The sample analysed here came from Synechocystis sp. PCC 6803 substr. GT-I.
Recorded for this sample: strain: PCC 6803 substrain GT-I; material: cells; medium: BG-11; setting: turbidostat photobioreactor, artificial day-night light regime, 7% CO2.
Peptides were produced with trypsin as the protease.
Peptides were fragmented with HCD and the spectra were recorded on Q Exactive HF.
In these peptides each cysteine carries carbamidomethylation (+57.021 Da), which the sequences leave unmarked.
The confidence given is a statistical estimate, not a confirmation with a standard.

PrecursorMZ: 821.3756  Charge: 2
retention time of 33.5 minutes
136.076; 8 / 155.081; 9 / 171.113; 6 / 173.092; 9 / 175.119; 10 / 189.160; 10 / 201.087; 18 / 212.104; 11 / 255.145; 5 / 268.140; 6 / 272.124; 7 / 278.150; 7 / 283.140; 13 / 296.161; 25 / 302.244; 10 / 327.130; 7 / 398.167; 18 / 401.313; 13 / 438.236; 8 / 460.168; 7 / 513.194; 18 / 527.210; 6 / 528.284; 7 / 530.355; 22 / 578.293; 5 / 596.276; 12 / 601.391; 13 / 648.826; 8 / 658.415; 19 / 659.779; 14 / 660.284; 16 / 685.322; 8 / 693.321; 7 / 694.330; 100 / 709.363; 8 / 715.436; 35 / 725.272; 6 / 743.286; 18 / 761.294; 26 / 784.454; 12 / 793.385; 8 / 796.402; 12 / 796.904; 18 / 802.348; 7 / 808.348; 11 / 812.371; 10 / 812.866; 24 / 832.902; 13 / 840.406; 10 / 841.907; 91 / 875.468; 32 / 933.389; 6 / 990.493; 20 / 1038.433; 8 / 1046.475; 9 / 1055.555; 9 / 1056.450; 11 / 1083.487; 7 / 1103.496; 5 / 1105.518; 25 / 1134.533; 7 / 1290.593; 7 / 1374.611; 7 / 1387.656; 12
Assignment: (pyro)-QRYQNEMLGYNSR
Confidence: fairly high, 90%
Modified residues: cyclisation to pyroglutamate on the N-terminus
Calculated mass: 1640.7365 Da
Explained intensity: 14%
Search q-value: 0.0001
Protein: Pleiotropic regulatory protein (degT, P74668)
Position in protein: 237-249
Organism: Synechocystis sp.
Assignments:
* 136.076 = Imm-Y
* 175.119 = y_1
* 268.140 = b_2
* 596.276 = y_5
* 709.363 = y_6
* 802.348 = b_6
* 812.371 = precursor-H2O++
* 812.866 = precursor-NH3++
* 840.406 = y_7
* 933.389 = b_7
* 1046.475 = b_8
* 1083.487 = y_9
* 1103.496 = b_9
* 1374.611 = y_11